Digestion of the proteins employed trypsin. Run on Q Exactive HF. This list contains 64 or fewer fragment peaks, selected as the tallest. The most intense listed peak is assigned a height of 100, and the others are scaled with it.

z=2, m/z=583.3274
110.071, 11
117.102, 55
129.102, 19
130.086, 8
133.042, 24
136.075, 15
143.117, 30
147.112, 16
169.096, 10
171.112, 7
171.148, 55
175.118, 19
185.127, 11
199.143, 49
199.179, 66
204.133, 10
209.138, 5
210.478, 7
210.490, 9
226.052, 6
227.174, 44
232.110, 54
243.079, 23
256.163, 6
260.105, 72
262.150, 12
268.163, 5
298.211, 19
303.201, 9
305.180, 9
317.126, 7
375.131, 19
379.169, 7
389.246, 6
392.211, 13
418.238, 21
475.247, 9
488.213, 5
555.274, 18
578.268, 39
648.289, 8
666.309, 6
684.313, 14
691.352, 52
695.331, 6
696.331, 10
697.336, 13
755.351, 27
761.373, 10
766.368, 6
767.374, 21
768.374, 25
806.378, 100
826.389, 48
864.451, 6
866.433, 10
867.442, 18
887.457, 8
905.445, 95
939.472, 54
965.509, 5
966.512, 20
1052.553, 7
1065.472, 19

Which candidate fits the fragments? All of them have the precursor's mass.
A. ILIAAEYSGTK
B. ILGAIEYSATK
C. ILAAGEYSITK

Candidate A.

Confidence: near certain
Peak identities:
y1-H2O: 129.102
y1-NH3: 130.086
imm(Y): 136.075
y1: 147.112
a2: 199.179
b2: 227.174
int IAA: 256.163
y3: 305.180
y4: 392.211
y5: 555.274
y6-H2O: 666.309
y6: 684.313
y7: 755.351
y8: 826.389
y9: 939.472
y10: 1052.553
Likely co-fragmented peptide: VVVVAGYGDVGK [z=2] - b2 199.143, y2 204.133, b3 298.211, y3 303.201, y5 475.247, y7 695.331, y8 766.368